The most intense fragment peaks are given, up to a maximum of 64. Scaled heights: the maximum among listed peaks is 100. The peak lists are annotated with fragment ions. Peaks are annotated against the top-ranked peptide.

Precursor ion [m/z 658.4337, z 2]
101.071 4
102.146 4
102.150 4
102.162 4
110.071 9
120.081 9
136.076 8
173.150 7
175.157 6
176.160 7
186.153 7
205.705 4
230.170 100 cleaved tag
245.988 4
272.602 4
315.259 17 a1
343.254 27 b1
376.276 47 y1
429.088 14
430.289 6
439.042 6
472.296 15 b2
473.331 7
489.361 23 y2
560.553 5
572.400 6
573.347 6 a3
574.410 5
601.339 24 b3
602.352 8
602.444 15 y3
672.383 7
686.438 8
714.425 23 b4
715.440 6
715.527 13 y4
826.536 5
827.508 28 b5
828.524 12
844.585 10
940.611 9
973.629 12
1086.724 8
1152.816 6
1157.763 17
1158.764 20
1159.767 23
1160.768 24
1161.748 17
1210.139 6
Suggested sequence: [+229.1629]-LEELLIK[+229.1629] 0.95
Mods: a TMT 6/10/11-plex tag on the N-terminus and a TMT 6/10/11-plex tag on K7
Elemental formula: C56[13C]8H112N10[15N]2O16
Mass error: +0.0 ppm
Cleavages seen: 6 of 6
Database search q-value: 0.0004
Observed mass: 1314.853 Da
Residues the ladder does not order: none

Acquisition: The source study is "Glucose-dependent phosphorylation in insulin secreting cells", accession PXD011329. The sample originates from Rattus norvegicus. Sample details: strain: INS-1E; material: cell lysate; medium: Krebs-Ringer bicarbonate HEPES buffer; multiplexed conditions: high glucose 16.7 mM and low glucose 2.5 mM at 5, 30 and 60 min. Protein cleavage by trypsin. The mass spectrometer was LTQ Orbitrap Elite.